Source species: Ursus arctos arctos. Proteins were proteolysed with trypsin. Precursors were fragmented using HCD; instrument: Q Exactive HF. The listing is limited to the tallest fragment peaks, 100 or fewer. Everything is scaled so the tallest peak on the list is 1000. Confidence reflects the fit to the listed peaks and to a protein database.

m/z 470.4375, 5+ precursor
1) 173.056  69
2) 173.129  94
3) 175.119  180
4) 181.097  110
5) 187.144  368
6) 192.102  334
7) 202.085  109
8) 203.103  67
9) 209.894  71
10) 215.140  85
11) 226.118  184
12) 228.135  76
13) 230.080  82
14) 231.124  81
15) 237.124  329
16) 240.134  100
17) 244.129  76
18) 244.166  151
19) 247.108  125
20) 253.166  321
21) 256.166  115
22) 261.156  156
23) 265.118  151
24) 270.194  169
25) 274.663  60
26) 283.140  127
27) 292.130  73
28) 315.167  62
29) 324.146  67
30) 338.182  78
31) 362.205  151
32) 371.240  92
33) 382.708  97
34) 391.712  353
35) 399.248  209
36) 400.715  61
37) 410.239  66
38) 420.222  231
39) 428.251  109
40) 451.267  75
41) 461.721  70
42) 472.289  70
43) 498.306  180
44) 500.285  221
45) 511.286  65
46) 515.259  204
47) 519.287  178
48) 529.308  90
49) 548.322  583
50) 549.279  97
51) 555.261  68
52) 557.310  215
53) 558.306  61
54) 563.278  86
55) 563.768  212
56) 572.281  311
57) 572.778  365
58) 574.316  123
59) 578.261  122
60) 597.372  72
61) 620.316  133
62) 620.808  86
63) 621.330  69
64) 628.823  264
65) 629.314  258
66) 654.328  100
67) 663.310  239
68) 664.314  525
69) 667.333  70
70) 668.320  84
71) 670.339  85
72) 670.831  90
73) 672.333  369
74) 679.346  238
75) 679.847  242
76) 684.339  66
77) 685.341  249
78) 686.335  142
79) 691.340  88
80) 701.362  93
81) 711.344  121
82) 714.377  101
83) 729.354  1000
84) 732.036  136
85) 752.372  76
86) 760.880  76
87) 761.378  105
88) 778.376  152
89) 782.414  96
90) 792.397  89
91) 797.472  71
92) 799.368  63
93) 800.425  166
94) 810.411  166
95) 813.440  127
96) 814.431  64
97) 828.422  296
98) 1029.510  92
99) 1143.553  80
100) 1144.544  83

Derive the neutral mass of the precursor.
It is 2347.151 Da, since (m/z − 1.00728) × 5 gives that value.

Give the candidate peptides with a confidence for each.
{"LRTEGDGVYTLNSEKHWTNK": 0.99}

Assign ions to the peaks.
230.080 -> GDG internal | 244.129 -> y2-NH3 | 253.166 -> b2-NH3 | 261.156 -> y2 | 270.194 -> b2 | 315.167 -> LNS internal | 362.205 -> y3 | 371.240 -> b3 | 472.289 -> a4 | 500.285 -> b4 | 515.259 -> y8²⁺ | 529.308 -> a5 | 557.310 -> b5 | 563.278 -> y9-H2O²⁺ | 563.768 -> y9-NH3²⁺ | 572.281 -> y9²⁺ | 572.778 -> y9²⁺ 13C | 620.316 -> y10-NH3²⁺ | 628.823 -> y10²⁺ | 654.328 -> b6-H2O | 667.333 -> y5-H2O | 668.320 -> y5-NH3 | 670.339 -> y11-H2O²⁺ | 670.831 -> y11-NH3²⁺ | 672.333 -> b6 | 679.346 -> y11²⁺ | 679.847 -> y11²⁺ 13C | 685.341 -> y5 | 701.362 -> a7 | 711.344 -> b7-H2O | 729.354 -> b7 | 752.372 -> y12-NH3²⁺ | 760.880 -> y12²⁺ | 761.378 -> y12²⁺ 13C | 800.425 -> a8 | 810.411 -> y13²⁺ | 813.440 -> y6 | 828.422 -> b8 | 1029.510 -> y8 | 1143.553 -> y9

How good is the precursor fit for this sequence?
From the calculated m/z, 470.4384, an error of -1.9 ppm follows.

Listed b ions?
b2, b3, b4, b5, b6, b7 and b8.